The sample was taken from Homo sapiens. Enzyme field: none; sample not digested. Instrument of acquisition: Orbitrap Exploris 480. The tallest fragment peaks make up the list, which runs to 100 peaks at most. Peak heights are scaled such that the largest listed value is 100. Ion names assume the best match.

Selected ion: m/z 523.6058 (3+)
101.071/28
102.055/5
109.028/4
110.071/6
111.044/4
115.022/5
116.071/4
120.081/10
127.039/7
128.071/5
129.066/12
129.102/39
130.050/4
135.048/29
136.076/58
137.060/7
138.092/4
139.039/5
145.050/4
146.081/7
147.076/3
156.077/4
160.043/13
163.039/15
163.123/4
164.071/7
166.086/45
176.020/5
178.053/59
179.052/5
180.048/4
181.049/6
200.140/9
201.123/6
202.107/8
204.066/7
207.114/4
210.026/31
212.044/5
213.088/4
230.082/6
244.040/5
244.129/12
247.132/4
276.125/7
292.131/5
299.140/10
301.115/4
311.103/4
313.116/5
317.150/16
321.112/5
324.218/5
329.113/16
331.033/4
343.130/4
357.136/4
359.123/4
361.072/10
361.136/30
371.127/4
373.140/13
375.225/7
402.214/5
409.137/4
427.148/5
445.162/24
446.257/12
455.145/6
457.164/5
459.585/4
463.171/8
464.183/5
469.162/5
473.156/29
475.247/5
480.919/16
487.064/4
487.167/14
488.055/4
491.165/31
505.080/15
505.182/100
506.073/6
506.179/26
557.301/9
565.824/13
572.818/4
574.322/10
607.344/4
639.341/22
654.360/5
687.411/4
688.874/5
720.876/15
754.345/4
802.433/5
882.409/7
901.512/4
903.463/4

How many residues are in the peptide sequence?
Residue count: 14.

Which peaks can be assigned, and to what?
  136.076 Y immonium
  101.071 a2
  639.341 y11++
  480.919 y12+++
  720.876 y12++
  565.824 y10++
  446.257 y4
  129.066 b2
  574.322 y5
  557.301 y5-NH3
  375.225 y3
  882.409 b8
  292.131 b3
  688.874 y12-CH4SO++
  802.433 y7
  607.344 y11-CH4SO++
  247.132 y2
  687.411 y6
  901.512 y8

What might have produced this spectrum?
GAYM(+15.99)TKVDLQAKLD
Match confidence: 0.99